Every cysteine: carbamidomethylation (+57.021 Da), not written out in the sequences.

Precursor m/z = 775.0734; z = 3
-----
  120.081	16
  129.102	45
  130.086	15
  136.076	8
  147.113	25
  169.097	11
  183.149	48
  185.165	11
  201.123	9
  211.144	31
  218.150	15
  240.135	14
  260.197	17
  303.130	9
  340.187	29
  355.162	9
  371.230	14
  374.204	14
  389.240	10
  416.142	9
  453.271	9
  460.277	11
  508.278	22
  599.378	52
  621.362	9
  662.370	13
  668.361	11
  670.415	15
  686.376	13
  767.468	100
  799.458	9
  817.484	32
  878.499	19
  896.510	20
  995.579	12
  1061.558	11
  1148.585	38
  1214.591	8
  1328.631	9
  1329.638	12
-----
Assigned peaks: 147.113 [y1 +K] | 260.197 [y2 +I] | 389.240 [y3 +E] | 599.378 [y5 +PI] | 670.415 [y6 +A] | 767.468 [y7 +P] | 896.510 [y8 +E] | 995.579 [y9 +V] | 686.376 [b6] | 799.458 [b7 +L] | 1214.591 [b11] | 1328.631 [b12 +N] | 129.102 [y1-H2O] | 130.086 [y1-NH3] | 371.230 [y3-H2O] | 878.499 [y8-H2O] | 240.135 [b2-H2O] | 355.162 [b3-H2O] | 668.361 [b6-H2O] | 169.097 [int. PA] | 183.149 [int. PI-CO] | 211.144 [int. PI] | 340.187 [int. PIE] | 416.142 [int. NN(+0.98)GE] | 453.271 [int. PIEI] | 508.278 [int. PAPIE] | 621.362 [int. PAPIEI] | 1329.638 [b12 isotope]
Peptide call: EKDTIVLNN(+0.98)GENVEPAPIEIK (likely); else EKDTIVLN(+0.98)NGENVEPAPIEIK (long shot)
Same sequence; the site is what is uncertain.
Precursor neutral mass: 2322.198 Da

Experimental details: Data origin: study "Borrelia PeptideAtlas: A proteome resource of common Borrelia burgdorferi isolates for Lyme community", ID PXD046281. Sample from Borreliella burgdorferi. Sample conditions: run type: fraction series; strain: B31-5A4; extract: total proteome, high pH reversed-phase fractionation; fraction: fraction 9.